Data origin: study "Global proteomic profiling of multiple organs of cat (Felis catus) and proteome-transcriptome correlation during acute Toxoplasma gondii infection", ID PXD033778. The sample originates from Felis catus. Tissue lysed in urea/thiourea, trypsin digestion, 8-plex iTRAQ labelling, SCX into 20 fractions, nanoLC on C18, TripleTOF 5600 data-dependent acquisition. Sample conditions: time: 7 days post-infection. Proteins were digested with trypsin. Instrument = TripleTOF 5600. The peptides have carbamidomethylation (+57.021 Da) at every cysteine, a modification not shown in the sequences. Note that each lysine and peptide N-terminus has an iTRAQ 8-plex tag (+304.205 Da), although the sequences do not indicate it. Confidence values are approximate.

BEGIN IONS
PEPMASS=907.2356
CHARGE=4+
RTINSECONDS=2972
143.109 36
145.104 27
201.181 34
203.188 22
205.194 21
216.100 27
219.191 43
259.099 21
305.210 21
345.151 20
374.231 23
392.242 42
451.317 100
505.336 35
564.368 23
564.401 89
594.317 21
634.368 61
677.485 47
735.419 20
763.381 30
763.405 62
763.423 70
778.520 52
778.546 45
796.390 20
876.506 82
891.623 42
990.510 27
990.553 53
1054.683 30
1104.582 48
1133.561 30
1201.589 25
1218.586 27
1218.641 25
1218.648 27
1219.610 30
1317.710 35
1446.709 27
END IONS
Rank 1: SIEELNNNVESVSQSSSSTFQYITLLK (firm)
Modifications: only the fixed ones; Formula: C144[13C]14H257N39[15N]2O55; Calculated monoisotopic mass: 3624.8984 Da; Explained intensity: 59%; Backbone bonds with an ion: 16 of 26; Protein's organism: Felis catus; Order taken from the database: S11-Q21
Interpreted peaks: 305.210 -> whole tag, 392.242 -> b_1, 451.317 -> y_1, 505.336 -> b_2, 564.401 -> y_2, 634.368 -> b_3, 677.485 -> y_3, 735.419 -> a_4, 763.405 -> b_4, 778.546 -> y_4, 876.506 -> b_5, 891.623 -> y_5, 990.553 -> b_6, 1054.683 -> y_6, 1104.582 -> b_7, 1201.589 -> b_8-NH3, 1218.641 -> b_8, 1317.710 -> b_9, 1446.709 -> b_10